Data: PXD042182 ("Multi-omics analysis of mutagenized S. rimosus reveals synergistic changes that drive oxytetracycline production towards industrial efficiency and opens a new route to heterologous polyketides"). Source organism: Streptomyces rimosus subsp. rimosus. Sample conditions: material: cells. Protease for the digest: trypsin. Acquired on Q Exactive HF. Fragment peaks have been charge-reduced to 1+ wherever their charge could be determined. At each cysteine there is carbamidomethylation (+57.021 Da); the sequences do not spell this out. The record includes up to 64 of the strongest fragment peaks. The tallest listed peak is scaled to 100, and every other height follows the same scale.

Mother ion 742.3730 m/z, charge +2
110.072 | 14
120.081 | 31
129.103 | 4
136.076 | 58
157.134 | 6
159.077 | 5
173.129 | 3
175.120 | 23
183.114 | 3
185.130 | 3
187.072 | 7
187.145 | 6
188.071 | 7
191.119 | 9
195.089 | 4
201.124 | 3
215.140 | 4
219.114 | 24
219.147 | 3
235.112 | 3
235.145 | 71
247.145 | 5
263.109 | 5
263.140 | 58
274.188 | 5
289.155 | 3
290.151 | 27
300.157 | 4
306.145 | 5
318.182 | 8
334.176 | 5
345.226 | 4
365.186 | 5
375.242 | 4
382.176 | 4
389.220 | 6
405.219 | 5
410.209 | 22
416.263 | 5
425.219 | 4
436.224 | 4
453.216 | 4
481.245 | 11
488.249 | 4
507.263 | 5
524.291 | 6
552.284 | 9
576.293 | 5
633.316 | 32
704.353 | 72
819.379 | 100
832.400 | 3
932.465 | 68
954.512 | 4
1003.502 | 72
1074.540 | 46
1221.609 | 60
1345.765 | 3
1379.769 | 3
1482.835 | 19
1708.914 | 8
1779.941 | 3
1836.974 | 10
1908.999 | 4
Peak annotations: 819.379 [y8+]; 1003.502 [y10+]; 704.353 [y7+]; 235.145 [a2+]; 932.465 [y9+]; 1221.609 [y12+]; 263.140 [b2+]; 136.076 [imm(Y)]; 1074.540 [y11+]; 633.316 [y6+]; 120.081 [imm(F)]; 290.151 [internal-FAA]; 219.114 [internal-FA]; 175.120 [y1+]; 410.209 [b3+]; 481.245 [b4+]; 191.119 [internal-FA-CO]; 552.284 [b5+]; 318.182 [internal-VFA]; 187.072 [internal-DA]; 389.220 [internal-VFAA]; 524.291 [a5+]; 157.134 [internal-AI-CO]; 576.293 [y5+]; 416.263 [y4+]; 159.077 [internal-DA-CO]; 274.188 [y2+]; 247.145 [internal-VF]; 300.157 [internal-AID]; 345.226 [y3+]; 185.130 [internal-AI]
Leading candidate: YVFAAIDAGCAAVR - near certain
Modifications: only the fixed ones
Calculated mass: 1482.7289 Da
Mass error: +1.7 ppm
Explained intensity: 84%
Neutral mass: 1482.731 Da
Order not shown by the fragments: Y1-V2